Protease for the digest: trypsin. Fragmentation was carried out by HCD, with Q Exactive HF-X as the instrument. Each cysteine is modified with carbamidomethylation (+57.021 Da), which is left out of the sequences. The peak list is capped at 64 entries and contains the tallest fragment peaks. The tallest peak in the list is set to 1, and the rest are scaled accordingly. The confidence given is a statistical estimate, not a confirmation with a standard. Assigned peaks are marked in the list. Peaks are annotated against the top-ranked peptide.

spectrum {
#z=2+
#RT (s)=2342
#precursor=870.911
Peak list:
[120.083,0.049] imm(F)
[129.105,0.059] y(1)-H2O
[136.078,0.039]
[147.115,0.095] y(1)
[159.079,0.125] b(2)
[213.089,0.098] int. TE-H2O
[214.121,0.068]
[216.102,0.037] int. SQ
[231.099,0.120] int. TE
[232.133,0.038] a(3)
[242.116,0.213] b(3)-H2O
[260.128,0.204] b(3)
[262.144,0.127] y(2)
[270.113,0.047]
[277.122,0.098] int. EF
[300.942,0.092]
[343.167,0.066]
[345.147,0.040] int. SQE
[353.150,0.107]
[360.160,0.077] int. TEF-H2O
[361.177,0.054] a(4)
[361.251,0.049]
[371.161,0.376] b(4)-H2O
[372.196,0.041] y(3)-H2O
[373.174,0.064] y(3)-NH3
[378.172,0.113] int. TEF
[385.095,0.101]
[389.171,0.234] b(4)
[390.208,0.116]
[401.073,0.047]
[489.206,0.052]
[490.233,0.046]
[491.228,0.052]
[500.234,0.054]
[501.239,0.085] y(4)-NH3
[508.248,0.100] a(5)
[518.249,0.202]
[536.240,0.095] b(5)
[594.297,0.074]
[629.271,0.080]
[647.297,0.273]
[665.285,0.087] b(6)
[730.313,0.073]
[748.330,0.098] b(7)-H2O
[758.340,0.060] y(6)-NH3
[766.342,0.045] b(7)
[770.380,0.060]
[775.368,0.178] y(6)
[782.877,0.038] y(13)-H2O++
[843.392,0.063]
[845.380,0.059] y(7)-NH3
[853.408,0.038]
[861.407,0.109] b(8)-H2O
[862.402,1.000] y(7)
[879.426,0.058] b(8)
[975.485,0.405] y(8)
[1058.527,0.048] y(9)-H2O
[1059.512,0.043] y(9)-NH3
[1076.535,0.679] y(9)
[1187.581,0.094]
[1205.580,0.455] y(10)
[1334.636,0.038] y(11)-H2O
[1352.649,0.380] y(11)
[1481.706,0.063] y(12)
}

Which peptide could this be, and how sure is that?
TGTEFETLSQEQQDK
Confidence: 99%

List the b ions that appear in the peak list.
b2, b3, b4, b5, b6, b7 and b8.

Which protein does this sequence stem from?
FMN dependent NADH:quinone oxidoreductase (azoR, A0AAW9JPA9, Carnobacterium maltaromaticum), residues 65 to 79.

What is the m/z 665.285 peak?
m/z 665.285, ion b(6), the first 6 residues (TGTEFE), charge 1+.